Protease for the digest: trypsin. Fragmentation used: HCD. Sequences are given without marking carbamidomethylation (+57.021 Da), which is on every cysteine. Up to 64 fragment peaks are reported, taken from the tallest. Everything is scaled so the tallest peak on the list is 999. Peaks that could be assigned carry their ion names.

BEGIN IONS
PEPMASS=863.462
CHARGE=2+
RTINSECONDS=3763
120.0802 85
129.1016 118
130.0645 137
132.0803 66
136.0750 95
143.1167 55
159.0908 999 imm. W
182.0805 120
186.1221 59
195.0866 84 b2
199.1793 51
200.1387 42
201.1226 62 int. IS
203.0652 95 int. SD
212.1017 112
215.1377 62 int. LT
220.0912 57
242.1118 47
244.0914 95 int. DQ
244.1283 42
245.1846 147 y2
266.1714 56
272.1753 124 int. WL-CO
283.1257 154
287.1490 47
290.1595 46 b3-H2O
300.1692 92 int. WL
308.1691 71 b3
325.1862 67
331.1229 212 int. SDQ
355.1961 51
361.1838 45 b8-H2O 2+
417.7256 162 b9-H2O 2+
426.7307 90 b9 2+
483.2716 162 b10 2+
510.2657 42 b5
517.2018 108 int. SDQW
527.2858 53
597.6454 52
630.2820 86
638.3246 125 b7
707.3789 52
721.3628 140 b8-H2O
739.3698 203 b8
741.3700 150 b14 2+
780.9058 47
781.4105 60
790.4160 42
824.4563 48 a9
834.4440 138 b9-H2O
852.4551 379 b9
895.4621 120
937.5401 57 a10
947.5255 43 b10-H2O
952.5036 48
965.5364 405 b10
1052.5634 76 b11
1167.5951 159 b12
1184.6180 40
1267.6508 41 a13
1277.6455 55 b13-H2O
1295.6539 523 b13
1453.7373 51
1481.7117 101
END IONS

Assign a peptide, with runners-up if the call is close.
HGLTTGATLISDQWLL
Match confidence: confident

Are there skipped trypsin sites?
No missed cleavages.

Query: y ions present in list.
y2.

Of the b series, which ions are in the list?
b2, b3, b5, b7, b8, b9, b10, b11, b12, b13 and b14.

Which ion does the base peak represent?
The signal at m/z 159.0908 is annotated imm. W: the immonium ion of tryptophan.